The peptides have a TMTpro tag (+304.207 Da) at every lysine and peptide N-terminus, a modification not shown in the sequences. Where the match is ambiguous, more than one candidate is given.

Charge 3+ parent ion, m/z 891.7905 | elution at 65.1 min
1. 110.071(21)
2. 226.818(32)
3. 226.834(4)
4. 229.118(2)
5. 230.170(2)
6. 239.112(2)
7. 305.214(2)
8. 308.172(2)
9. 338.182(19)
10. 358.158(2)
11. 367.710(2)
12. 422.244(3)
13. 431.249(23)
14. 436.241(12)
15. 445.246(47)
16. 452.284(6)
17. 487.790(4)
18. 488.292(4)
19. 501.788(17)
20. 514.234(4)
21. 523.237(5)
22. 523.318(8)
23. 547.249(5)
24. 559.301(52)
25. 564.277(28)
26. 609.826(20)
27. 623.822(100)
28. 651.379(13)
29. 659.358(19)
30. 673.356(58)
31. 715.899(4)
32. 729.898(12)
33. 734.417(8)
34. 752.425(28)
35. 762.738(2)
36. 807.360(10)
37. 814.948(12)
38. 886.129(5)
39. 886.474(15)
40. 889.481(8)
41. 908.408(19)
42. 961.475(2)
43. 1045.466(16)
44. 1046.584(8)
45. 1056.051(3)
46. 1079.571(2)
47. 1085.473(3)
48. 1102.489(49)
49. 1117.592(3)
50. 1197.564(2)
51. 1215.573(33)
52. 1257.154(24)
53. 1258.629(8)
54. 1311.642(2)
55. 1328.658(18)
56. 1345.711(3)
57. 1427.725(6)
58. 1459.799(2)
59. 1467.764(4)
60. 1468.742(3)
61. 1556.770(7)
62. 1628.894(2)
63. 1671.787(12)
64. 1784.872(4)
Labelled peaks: b8^2 = 623.822; b9^2 = 673.356; b7^2 = 559.301; y9 = 1102.489; b5^2 = 445.246; y10 = 1215.573; b4 = 752.425; y4 = 564.277; imm(H) = 110.071; y2 = 338.182; y7 = 908.408; y11 = 1328.658; b6^2 = 501.788; y8 = 1045.466; b3 = 651.379; b5-H2O^2 = 436.241; y14 = 1671.787; b12^2 = 814.948; b10^2 = 729.898; y6 = 807.360; b4-H2O = 734.417; b2 = 523.318; b5 = 889.481; y13 = 1556.770; b1 = 452.284; y12 = 1427.725; y8^2 = 523.237; y4-NH3 = 547.249; y15 = 1784.872; y8-H2O^2 = 514.234; b7 = 1117.592; y9-NH3 = 1085.473; b9 = 1345.711; intact tag = 305.214; y11-NH3 = 1311.642; y10-H2O = 1197.564; y16^2 = 961.475; int. TH = 239.112; b12 = 1628.894; int. ID = 229.118; int. IDE = 358.158; int. IGH = 308.172
Peptide: FAQTHIDEVIIGHTNEPEYR, probability 0.99
Calculated mass: 2672.3519 Da | Mass error: -0.8 ppm | Intensity explained: 78% | Cleavages seen: 16 of 19 | Observed mass: 2672.350 Da | Order not fixed by the main ion series: N15-E16, P17-E18, Y19-R20

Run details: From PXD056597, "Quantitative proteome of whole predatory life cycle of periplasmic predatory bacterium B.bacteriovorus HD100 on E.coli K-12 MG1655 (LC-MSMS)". Sample organism: Bdellovibrio bacteriovorus HD100. Recorded for this sample: strain: HD100 and K-12 MG1655; material: cell pellet; genotype: wild type; medium: Ca/HEPES buffer. Protease for the digest: trypsin. Acquisition instrument: Orbitrap Fusion Lumos.